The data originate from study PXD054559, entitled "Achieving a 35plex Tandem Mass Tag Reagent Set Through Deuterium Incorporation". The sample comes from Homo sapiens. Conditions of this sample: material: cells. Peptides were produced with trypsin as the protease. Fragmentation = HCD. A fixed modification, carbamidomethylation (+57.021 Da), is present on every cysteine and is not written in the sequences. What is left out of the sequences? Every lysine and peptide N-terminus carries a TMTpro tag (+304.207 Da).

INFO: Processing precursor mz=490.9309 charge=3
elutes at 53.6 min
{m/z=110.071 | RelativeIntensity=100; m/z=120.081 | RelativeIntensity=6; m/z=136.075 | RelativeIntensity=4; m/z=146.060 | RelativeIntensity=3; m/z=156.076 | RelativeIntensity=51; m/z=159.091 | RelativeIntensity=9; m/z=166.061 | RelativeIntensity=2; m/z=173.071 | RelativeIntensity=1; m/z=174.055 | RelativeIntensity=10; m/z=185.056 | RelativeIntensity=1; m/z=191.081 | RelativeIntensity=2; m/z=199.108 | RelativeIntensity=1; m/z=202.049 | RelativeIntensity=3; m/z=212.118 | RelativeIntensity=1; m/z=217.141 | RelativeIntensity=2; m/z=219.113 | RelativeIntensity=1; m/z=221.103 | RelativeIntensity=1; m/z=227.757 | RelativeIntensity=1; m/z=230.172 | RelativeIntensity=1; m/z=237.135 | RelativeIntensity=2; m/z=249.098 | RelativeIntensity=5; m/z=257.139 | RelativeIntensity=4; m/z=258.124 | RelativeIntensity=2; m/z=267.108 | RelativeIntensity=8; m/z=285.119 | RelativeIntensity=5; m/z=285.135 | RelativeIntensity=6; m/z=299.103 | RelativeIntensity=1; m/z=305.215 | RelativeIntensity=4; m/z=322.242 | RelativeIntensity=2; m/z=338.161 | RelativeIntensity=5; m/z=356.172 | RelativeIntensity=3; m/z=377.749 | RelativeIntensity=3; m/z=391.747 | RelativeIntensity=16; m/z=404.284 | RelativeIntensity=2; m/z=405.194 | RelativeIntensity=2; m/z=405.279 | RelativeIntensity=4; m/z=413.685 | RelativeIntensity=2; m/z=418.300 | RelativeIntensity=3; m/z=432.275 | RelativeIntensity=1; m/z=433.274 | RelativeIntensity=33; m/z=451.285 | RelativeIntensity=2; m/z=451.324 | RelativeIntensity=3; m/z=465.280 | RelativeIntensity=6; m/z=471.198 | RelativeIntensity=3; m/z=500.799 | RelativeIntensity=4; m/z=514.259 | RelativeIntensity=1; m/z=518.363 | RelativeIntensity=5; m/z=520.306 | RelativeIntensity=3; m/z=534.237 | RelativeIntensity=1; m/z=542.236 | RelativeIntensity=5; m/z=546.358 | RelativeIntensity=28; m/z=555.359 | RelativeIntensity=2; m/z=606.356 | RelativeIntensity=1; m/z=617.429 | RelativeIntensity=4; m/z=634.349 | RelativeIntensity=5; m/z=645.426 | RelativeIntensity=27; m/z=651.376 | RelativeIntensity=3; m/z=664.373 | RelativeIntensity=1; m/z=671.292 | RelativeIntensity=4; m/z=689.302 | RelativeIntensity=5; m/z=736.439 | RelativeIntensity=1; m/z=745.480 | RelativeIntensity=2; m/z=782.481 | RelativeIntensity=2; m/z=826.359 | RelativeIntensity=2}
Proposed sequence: QLVHFAWEH [0.99]
Modified residues: only the fixed ones | Monoisotopic mass: 1469.7740 Da | Bonds covered: 8 of 8 | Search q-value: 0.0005 | Protein match: Opioid growth factor receptor (OGFR, Q9NZT2) | Location: 269-277 | Termini: one end was not made by the enzyme | Stretches of unproven order: none
Fragment annotation:
110.071 imm(H)
156.076 y1+
433.274 b1+
546.358 b2+
645.426 b3+
391.747 b4++
159.091 imm(W)
267.108 y2-H2O+
120.081 imm(F)
465.280 b5++
285.135 internal-HF
285.119 y2+
518.363 a2+
689.302 y5+
542.236 y4+
500.799 b6++
257.139 internal-HF-CO
305.215 cleaved tag
617.429 a3+
405.279 a1+
671.292 y5-H2O+
471.198 y3+
356.172 internal-HFA
413.685 y6++
258.124 internal-AW
826.359 y6+
405.194 internal-FAW
782.481 b4+
237.135 internal-VH
534.237 internal-FAWE
219.113 internal-FA